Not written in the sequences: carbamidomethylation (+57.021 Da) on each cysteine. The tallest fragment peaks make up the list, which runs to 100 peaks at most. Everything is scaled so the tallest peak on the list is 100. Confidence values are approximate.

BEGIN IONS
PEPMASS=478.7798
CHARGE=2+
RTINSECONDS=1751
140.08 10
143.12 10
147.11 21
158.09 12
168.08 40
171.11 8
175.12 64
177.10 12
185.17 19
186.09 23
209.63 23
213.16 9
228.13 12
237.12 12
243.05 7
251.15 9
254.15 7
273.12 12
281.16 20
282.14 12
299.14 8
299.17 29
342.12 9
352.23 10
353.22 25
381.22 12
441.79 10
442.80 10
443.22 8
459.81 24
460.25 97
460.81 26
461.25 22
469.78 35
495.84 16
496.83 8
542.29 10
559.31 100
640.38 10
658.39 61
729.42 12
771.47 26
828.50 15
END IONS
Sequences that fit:
* QGLVVGLDR (very high)
Mods: none
Elemental formula: C41H73N13O13
Monoisotopic mass: 955.5451 Da
Matched intensity: 65%
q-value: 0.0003
Protein: Calaxin (CLXN, Q9HAE3)
Measured neutral mass: 955.545 Da
Residues the ladder does not order: G6-D8
What each peak is: 143.12 int. GL-CO, 158.09 a2, 168.08 b2-H2O, 171.11 int. GL, 175.12 y1, 186.09 b2, 273.12 y2-NH3, 281.16 b3-H2O, 282.14 b3-NH3, 299.17 b3, 381.22 b4-NH3, 443.22 y4-NH3, 460.25 y4, 469.78 precursor-H2O^2, 542.29 y5-NH3, 559.31 y5, 640.38 y6-H2O, 658.39 y6, 771.47 y7, 828.50 y8

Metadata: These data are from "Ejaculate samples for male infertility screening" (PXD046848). The analysed material came from Homo sapiens. Conditions of this sample: material: spermatozoa; clinical group: healthy normozoospermic fertile. Peptides were generated by digestion with trypsin. Measurements were performed with Q Exactive HF as the instrument.